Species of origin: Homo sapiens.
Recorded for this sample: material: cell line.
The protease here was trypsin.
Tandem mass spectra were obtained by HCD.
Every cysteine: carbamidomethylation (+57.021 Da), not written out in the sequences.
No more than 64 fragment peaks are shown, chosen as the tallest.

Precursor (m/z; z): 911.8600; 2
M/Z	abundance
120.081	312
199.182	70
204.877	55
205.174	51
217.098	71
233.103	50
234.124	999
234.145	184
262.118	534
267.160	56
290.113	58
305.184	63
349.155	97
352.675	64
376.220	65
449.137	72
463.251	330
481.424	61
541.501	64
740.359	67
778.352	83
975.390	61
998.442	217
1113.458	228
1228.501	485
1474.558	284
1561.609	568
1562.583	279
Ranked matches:
#1 NFSN[Deamidated]MDDEENYSAASK (0.99)
Mods: deamidation on N4; Calculated monoisotopic mass: 1821.6999 Da; Precursor error: +3.0 ppm; Cleavages seen: 10 of 15
Ion assignments:
120.08	imm F
234.12	a2
234.15	y2
262.12	b2
305.18	y3
349.16	b3
376.22	y4
449.14	int. SN[Deamidated]MD
463.25	y5
740.36	y7
998.44	y9
1113.46	y10
1228.50	y11
1474.56	y13
1561.61	y14